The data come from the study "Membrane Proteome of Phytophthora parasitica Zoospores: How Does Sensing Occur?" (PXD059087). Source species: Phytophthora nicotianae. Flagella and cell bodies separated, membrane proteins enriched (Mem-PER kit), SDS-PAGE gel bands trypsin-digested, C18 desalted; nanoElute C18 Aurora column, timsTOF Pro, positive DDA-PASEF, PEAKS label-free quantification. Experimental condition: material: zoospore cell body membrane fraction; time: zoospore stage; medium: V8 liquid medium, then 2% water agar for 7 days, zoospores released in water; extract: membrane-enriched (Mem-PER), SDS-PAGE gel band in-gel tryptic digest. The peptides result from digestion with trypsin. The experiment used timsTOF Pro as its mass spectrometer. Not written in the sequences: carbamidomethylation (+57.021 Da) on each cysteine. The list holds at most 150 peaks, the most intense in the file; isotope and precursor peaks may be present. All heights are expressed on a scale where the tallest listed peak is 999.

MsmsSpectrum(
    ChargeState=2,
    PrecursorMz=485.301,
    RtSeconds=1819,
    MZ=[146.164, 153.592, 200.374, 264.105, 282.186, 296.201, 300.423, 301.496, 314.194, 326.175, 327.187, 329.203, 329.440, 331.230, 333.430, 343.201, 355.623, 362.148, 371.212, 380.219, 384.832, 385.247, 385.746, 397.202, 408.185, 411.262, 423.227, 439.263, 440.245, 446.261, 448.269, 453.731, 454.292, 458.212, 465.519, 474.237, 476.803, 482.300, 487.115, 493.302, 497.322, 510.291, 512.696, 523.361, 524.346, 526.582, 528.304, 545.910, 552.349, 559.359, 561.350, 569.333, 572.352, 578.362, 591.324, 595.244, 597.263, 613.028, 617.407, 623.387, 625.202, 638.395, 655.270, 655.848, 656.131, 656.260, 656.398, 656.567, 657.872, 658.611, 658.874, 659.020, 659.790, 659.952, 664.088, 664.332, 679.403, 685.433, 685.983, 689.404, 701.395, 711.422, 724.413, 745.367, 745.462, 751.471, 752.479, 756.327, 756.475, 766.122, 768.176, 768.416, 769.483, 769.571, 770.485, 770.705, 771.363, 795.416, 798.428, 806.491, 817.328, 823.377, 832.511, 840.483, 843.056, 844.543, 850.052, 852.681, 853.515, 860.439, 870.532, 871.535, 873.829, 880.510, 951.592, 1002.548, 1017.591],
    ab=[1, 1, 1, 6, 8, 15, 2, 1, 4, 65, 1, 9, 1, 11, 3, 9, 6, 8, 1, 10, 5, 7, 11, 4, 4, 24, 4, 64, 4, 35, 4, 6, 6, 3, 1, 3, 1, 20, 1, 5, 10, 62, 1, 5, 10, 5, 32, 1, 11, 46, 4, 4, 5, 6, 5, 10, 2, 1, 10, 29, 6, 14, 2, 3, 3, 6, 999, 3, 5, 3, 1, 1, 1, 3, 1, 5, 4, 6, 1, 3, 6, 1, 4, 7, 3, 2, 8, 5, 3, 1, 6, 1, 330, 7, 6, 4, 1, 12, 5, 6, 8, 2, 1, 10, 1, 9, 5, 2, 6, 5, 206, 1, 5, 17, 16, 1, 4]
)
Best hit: VTIPLDLAK
Est. probability: 0.99
Modifications: none | Elemental formula: C45H80N10O13 | Calculated monoisotopic mass: 968.5906 Da | Explained intensity: 70% | Backbone bonds with an ion: 5 of 8 | Order taken from the database: D6-K9
Annotation: b3-H2O (296.20) | y7^2+ (385.25) | b4 (411.26) | y4 (446.26) | internal PLDLA (510.29) | b5 (524.35) | y6 (656.40) | y7-H2O (751.47) | y7 (769.48) | y7 13C (770.49) | y8 (870.53) | y8 13C (871.54)